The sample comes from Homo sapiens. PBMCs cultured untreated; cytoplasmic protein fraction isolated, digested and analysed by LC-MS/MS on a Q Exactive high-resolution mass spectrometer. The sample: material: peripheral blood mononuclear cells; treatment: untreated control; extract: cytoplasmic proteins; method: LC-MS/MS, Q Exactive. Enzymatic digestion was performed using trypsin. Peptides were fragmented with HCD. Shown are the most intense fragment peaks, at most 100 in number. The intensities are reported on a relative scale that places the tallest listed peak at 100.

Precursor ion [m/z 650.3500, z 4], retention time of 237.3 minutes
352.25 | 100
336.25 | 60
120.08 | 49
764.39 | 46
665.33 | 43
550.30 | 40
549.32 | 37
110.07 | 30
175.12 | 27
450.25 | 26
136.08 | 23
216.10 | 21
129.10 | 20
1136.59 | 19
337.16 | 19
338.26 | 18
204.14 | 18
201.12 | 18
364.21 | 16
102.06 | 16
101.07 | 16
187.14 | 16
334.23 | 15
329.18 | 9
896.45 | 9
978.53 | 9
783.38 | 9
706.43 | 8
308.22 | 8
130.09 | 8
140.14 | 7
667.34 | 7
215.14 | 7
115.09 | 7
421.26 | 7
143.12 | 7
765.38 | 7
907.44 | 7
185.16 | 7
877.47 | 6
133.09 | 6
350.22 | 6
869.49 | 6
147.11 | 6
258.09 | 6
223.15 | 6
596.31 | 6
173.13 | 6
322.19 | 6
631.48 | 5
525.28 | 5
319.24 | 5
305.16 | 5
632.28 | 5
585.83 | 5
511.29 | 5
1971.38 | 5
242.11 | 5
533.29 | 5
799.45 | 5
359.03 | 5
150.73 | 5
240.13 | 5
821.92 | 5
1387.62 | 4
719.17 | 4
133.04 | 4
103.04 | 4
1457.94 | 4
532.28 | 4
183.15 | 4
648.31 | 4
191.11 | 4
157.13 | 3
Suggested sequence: AQHIVPC[Carbamidomethyl]TISQLLSATLVDEVFR as its M+1 isotope, probability 0.90
PTMs: carbamidomethylation on C7
Chemical formula: C115H189N31O35S
Theoretical neutral mass: 2596.3683 Da
Cleavages seen: 14 of 22
Protein's organism: Homo sapiens
Measured neutral mass: 2597.371 Da (M+1 peak)
Residues whose order the peaks leave open: A1-H3, P6-T8, I9-L13
Matched peaks: Imm-F at 120.08 | y6 at 764.39 | y5 at 665.33 | y4 at 550.30 | b5 at 549.32 | Imm-H at 110.07 | y1 at 175.12 | b4 at 450.25 | y10 at 1136.59 | b3 at 337.16 | Imm-E at 102.06 | Imm-Q at 101.07 | int. ISQ at 329.18 | y8 at 978.53 | y3 at 421.26 | b8 at 907.44 | y7 at 877.47 | int. HIV at 350.22 | y2 at 322.19 | y9 2+ at 525.28 | y2-NH3 at 305.16 | Imm-C(cam) at 133.04 | y5-NH3 at 648.31